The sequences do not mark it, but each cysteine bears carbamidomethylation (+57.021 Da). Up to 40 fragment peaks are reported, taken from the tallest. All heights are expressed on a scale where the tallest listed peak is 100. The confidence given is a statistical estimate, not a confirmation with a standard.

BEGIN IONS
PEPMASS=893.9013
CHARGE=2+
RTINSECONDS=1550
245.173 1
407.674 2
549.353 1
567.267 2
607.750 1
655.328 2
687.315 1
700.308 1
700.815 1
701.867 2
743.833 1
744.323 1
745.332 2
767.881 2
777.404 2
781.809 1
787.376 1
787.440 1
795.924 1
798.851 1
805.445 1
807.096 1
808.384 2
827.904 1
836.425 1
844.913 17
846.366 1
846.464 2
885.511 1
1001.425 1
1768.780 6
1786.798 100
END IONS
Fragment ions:
567.267: y4
687.315: b7
743.833: y13^2
777.404: y6
798.851: y14-H2O^2
844.913: p-H3PO4^2
1001.425: y8
1786.798: p
Peptide: TAQSPAMVGS(+79.97)PIRS(+79.97)PK [90%]
Modifications: phosphorylation on S10 and phosphorylation on S14 | Chemical formula: C69H121N21O28P2S | Precursor error: -0.3 ppm | From protein: Transcription initiation factor TFIID subunit 3 (TAF3, Q5VWG9) | Organism: Homo sapiens | Measured neutral mass: 1785.788 Da | Order not fixed by the main ion series: T1-Q3, S4-M7, G9-S10, P11-I12, R13-K16

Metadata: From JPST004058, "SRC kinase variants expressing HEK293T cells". Biological source: Homo sapiens. Sample details: strain: HEK293T; material: cell lysate; extract: TiO2 phosphopeptide enrichment. Peptides were produced with trypsin as the protease.